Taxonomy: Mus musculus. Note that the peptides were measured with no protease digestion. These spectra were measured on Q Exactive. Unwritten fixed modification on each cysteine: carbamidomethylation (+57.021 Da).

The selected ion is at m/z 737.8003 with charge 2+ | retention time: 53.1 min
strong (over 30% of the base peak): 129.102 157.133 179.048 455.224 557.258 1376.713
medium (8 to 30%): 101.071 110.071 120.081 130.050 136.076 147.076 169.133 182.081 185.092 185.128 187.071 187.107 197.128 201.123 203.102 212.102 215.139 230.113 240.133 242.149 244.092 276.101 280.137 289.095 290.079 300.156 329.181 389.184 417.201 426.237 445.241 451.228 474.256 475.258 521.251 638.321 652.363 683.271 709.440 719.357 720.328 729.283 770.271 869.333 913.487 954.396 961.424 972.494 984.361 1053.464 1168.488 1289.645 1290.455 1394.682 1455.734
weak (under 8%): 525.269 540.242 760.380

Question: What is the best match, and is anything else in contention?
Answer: LADADMEHAVDQC
Reliability: 99%
Competing matches: n/a

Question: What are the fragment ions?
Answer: 101.071 is imm. Q, 110.071 is imm. H, 157.133 is a2, 179.048 is y1, 185.128 is b2, 289.095 is y2-18, 290.079 is y2-17, 300.156 is b3, 729.283 is precursor-17(2+), 954.396 is b9, 1053.464 is b10, 1168.488 is b11

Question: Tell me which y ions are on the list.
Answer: y1.

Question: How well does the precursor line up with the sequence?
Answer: The calculated m/z equals 737.8005; accordingly, the error equals -0.3 ppm.

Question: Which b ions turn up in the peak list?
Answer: b2, b3, b9, b10 and b11.

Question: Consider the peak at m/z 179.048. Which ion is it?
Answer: m/z 179.048 is assigned as y1, that is, the last residue (C), charge 1+.